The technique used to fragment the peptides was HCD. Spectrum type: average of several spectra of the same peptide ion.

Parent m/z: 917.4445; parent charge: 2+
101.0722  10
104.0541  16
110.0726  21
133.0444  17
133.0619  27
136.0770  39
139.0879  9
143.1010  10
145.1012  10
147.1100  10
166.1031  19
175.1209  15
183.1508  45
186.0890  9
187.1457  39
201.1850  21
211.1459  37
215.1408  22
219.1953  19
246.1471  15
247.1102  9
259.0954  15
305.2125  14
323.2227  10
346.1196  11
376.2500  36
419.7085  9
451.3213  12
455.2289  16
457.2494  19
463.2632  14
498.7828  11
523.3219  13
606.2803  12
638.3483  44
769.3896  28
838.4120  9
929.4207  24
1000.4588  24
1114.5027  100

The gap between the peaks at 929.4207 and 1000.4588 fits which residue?
That is a gap of 71.0381, so it matches alanine (A) (residue mass 71.0371).

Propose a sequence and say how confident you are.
{"[+304.2054]-AFDMC[+57.0215]ANPLYTLN": 0.99}

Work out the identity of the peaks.
133.0619 y1, 246.1471 y2, 376.2500 b1, 523.3219 b2, 638.3483 b3, 769.3896 b4, 929.4207 b5, 1000.4588 b6, 1114.5027 b7, 183.1508 int. PL-CO, 186.0890 int. AN, 187.1457 int. TL-CO, 211.1459 int. PL, 215.1408 int. TL, 346.1196 int. C[+57.0215]AN, 104.0541 Imm-M, 133.0444 Imm-C(cam), 136.0770 Imm-Y, 305.2125 tag ion

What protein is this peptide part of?
PF03932 family protein CutC (cutC, P67826), residues 123 to 135.

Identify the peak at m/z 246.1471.
The m/z 246.1471 peak is y2, meaning the last 2 residues (LN), charge 1+.